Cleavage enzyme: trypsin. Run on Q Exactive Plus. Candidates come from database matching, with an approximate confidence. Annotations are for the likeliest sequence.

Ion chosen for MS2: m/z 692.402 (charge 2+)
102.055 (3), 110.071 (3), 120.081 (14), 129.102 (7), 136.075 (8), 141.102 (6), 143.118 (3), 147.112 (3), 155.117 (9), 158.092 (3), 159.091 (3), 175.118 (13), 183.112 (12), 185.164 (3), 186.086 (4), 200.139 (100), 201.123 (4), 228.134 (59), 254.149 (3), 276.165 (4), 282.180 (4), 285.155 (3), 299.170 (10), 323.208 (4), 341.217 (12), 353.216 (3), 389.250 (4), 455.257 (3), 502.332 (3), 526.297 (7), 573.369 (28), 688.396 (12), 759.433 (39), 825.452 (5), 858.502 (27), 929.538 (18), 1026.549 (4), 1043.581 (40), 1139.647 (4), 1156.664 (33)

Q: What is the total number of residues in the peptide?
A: Residue count: 13.

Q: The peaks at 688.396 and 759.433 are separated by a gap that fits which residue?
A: The separation is 71.037, consistent with alanine (A) at residue mass 71.037.

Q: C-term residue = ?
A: It is arginine (R).

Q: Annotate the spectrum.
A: y1 +R (175.118), y2 +T (276.165), y3 +L (389.250), y4 +L (502.332), y5 +A (573.369), y6 +D (688.396), y7 +A (759.433), y8 +V (858.502), y9 +A (929.538), y10 +N (1043.581), y11 +L (1156.664), b2 +NI (228.134), b3 +L (341.217), b4 +N (455.257), b5 +A (526.297), y1-NH3 (158.092), y10-NH3 (1026.549), y11-NH3 (1139.647), b3-H2O (323.208), a2 (200.139), internal-NA (186.086), internal-NAV (285.155), internal-LNA (299.170)

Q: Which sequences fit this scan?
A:
#1 NILNAVADALLTR (confidence 99%)

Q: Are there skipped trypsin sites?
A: None were missed.